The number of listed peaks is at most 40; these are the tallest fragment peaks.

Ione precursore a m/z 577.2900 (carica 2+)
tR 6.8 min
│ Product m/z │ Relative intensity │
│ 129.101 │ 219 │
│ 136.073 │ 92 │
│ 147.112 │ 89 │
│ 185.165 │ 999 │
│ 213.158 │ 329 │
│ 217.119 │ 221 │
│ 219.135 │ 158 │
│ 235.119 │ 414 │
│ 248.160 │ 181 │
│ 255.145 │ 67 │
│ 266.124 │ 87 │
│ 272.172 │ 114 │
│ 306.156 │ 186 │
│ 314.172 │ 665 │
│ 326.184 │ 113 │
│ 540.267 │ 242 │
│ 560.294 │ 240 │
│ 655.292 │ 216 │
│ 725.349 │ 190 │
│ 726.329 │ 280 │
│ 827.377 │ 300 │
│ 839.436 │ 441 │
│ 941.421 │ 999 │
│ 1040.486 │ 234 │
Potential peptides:
1. IVNTADYETK (prob. 0.99)
Modified residues: none; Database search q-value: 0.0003
Fragment matches:
y1-H2O: 129.101
immonium Y: 136.073
y1: 147.112
a2: 185.165
b2: 213.158
y2: 248.160
y4: 540.267
y5: 655.292
y6: 726.329
y7: 827.377
y8: 941.421
y9: 1040.486

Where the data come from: Digestion: trypsin.